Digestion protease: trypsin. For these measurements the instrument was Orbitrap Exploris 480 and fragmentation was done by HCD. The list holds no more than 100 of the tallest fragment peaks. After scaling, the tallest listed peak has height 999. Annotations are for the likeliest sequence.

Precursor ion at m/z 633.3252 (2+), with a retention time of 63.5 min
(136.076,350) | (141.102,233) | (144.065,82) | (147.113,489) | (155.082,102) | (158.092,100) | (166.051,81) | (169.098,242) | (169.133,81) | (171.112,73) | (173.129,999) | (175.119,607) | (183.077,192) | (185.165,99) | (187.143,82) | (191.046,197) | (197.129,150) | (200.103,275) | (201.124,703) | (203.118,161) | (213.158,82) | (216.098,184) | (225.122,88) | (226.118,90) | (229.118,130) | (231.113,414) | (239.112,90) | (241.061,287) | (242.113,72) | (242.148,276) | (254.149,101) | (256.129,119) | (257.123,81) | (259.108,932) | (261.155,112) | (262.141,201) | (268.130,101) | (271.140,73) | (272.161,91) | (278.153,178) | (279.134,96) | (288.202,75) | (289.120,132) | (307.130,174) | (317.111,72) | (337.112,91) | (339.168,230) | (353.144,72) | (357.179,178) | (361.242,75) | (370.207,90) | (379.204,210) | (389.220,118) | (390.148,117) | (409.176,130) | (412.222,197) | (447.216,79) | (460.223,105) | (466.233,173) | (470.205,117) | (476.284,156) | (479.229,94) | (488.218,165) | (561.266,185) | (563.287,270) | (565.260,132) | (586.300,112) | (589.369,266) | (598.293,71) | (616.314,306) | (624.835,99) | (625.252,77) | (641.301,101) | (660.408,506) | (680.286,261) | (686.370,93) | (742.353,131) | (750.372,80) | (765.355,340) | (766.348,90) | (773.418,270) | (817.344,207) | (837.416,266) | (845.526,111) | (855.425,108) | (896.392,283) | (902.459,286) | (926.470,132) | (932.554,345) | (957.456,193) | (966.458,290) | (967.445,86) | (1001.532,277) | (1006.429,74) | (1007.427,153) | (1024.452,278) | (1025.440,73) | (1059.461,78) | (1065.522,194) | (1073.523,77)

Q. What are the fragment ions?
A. y1 +R = 175.119, y2 +I = 288.202, y7 = 837.416, y8 +E = 966.458, y9 +V = 1065.522, b2 +SI = 201.124, y1-NH3 = 158.092, y7-CH4SO = 773.418, y8-CH4SO = 902.459, y9-CH4SO = 1001.532, b10-H2O = 1073.523, a2 = 173.129

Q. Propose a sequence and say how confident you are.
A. SIVESTM[+15.9949]DVIR
Estimated confidence: very high, 99%
Likely also present: AQASLAANTFAITGHGENK (3+), giving y1 = 147.113, b2 = 200.103, y2 = 261.155, b3 = 271.140, y6 = 641.301, y7 = 742.353, y9 = 926.470